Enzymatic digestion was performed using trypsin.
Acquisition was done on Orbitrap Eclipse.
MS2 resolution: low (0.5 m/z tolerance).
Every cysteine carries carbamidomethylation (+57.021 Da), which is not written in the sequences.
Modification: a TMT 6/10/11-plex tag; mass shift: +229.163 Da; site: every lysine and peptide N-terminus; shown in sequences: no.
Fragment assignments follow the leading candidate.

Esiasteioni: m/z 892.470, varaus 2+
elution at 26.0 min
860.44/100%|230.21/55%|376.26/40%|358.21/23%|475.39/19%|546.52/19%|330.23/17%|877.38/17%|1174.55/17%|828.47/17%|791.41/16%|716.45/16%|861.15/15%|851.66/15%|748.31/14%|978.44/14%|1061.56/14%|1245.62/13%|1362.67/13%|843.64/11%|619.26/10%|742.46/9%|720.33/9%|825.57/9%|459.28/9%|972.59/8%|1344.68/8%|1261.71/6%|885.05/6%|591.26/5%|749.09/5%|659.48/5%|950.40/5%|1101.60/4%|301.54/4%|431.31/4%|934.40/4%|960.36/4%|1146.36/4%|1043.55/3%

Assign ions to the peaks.
376.26 → y1 +K
475.39 → y2 +V
546.52 → y3 +A
659.48 → y4 +L
358.21 → b1 +Q
459.28 → b2 +T
619.26 → b3 +C
748.31 → b4 +E
877.38 → b5 +E
978.44 → b6 +T
860.44 → b5-17
960.36 → b6-18
330.23 → a1
431.31 → a2
591.26 → a3
720.33 → a4
950.40 → a6

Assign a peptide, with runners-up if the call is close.
QTCEETM[Oxidation]LAVK
Probability: 0.99
Other possibilities: nothing close

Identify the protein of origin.
Carboxypeptidase B (Cpb1, B2RS76), residues 394 to 404.

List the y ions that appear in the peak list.
y1, y2, y3 and y4.

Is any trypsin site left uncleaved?
There are none.

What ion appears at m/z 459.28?
m/z 459.28, ion b2, the first 2 residues (QT), charge 1+.